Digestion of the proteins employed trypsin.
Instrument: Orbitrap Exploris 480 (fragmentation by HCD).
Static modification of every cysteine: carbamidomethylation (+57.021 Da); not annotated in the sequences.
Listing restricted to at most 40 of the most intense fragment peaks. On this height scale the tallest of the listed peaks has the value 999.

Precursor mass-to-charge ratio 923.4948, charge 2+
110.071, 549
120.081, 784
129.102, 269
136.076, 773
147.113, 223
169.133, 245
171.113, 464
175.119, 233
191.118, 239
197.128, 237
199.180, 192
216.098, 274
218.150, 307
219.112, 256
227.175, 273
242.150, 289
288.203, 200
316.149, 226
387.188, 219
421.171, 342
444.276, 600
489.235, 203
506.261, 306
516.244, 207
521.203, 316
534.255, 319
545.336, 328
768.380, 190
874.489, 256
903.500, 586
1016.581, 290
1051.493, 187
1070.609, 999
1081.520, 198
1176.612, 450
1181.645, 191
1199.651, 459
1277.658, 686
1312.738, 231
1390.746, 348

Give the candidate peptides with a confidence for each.
FASDLIEPVTLDTPLSK
Match confidence: 99%
Runners-up: n/a

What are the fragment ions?
120.081 imm(F)
129.102 y1-H2O
147.113 y1
191.118 a2
219.112 b2
316.149 SDL internal
387.188 ASDL internal
421.171 b4
444.276 y4
506.261 a5
516.244 b5-H2O
534.255 b5
874.489 y8
1070.609 y10
1181.645 y11-H2O
1199.651 y11
1312.738 y12

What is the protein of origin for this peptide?
Telomere-associated protein RIF1 (Rif1, Q6PR54), residues 2347 to 2363.

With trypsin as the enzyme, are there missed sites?
None were missed.

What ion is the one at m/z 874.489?
What appears at m/z 874.489 is y8, namely the last 8 residues (TLDTPLSK), charge 1+.

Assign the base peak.
You are looking at y10 at m/z 1070.609, which corresponds to the last 10 residues (PVTLDTPLSK), charge 1+.